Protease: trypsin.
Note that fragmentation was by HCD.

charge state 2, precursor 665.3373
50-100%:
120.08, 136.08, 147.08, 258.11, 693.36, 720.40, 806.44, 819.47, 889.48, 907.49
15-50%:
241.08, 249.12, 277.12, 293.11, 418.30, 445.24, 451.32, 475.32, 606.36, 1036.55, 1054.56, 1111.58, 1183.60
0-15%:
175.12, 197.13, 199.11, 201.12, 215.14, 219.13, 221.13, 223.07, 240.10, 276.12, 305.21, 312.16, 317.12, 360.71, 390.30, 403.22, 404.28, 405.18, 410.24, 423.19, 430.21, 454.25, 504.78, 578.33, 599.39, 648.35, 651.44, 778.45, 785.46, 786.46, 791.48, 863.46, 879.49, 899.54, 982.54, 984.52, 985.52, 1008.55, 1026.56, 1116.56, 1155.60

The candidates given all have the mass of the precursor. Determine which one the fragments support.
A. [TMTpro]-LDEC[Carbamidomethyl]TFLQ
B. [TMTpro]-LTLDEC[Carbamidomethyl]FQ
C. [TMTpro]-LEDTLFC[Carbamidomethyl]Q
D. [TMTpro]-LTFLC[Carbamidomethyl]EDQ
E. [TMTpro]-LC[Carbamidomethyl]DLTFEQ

E, which is [TMTpro]-LC[Carbamidomethyl]DLTFEQ. Totals of matched b and y ions: 3 for A, 4 for B, 3 for C, 3 for D and 10 for E.

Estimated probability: 99%
Ion assignments: imm. F 120.08, y1 147.08, internal-LT-H2O 197.13, internal-LT 215.14, internal-TF-CO 221.13, internal-TF 249.12, y2-H2O 258.11, y2 276.12, internal-FE 277.12, cleaved tag 305.21, a1 390.30, y3-H2O 405.18, b1 418.30, y3 423.19, b2 578.33, b3 693.36, a4 778.45, b4 806.44, a5 879.49, b5-H2O 889.48, b5 907.49, a6 1026.56, b6-H2O 1036.55, b6 1054.56, a7 1155.60, b7 1183.60